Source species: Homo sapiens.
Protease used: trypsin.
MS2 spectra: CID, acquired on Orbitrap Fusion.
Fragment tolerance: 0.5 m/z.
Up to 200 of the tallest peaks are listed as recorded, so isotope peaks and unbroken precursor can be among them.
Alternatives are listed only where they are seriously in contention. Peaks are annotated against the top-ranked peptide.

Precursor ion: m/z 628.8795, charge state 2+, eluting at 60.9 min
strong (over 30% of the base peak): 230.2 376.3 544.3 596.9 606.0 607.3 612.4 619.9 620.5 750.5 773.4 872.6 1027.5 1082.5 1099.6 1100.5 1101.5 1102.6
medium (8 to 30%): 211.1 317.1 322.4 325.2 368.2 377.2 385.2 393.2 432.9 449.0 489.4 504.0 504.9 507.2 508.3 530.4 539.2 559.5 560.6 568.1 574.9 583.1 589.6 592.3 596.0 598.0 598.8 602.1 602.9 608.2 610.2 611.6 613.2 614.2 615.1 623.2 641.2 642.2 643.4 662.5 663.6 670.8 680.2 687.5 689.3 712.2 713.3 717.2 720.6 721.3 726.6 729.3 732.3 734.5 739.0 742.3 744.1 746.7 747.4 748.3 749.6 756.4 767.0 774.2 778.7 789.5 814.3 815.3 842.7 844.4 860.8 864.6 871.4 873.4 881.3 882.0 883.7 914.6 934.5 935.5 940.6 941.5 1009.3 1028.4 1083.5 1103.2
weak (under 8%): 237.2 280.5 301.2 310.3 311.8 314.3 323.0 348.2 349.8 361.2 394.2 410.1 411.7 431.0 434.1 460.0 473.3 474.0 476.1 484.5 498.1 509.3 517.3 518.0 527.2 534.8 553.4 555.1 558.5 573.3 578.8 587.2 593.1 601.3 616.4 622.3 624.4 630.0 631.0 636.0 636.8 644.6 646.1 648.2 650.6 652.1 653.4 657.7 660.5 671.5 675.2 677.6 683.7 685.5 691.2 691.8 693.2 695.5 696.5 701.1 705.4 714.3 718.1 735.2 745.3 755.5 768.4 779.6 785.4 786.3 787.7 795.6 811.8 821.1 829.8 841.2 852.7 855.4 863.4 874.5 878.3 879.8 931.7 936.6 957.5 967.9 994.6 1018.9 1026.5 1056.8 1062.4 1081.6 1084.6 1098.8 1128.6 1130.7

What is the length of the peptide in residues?
Peptide length = 10 residues.

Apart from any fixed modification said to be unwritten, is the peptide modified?
Yes, as follows: a TMT 6/10/11-plex tag on the N-terminus.

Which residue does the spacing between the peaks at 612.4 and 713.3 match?
Peak-to-peak difference 100.9; matches threonine (T), residue mass 101.0.

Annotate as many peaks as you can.
385.2 (y3), 612.4 (y5), 713.3 (y6), 940.6 (y9), 317.1 (b1), 544.3 (b4), 773.4 (b6), 872.6 (b7), 1082.5 (b9), 368.2 (y3-17), 756.4 (b6-17), 855.4 (b7-17), 619.9 (prec-18^2), 613.2 (y5 isotope), 714.3 (y6 isotope), 774.2 (b6 isotope), 873.4 (b7 isotope), 1083.5 (b9 isotope)

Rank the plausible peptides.
  (tmt)-SGGLTQVPLR [firm]

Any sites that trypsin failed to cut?
No missed cleavages.

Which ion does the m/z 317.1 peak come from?
For m/z 317.1, the assignment is b1: the first residue (S), charge 1+.

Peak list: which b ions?
b1, b4, b6, b7 and b9.